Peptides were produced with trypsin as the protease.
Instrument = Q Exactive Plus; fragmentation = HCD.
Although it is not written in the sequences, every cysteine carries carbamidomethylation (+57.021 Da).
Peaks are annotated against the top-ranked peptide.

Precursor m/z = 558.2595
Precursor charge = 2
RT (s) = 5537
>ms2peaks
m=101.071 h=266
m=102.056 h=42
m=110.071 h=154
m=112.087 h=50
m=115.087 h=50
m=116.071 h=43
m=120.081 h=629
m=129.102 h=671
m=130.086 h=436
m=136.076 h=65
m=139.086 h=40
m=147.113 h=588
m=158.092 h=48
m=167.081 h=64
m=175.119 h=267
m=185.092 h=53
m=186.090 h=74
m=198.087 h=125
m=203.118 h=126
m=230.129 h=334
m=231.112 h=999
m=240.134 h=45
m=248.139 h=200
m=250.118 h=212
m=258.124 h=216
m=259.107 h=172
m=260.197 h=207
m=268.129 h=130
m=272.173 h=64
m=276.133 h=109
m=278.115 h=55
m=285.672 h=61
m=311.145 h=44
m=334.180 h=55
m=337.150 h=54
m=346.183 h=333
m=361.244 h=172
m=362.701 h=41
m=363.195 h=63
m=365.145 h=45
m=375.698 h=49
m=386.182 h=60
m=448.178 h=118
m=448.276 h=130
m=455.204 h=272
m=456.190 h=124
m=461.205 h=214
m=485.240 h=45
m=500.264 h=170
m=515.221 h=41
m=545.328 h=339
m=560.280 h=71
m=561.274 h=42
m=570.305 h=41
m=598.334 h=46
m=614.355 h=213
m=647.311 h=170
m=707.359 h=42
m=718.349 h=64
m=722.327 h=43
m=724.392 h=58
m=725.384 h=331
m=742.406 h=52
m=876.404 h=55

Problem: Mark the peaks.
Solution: 101.071 a1, 120.081 imm(F), 129.102 y1-18, 130.086 y1-17, 147.113 y1, 248.139 a2, 258.124 b2-18, 259.107 b2-17, 260.197 y2, 276.133 b2, 361.244 y3, 386.182 b3-18, 448.276 y4, 545.328 y5, 614.355 y6-98, 742.406 y7-98

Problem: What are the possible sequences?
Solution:
- QFQS[+79.9663]PSTLK (firm)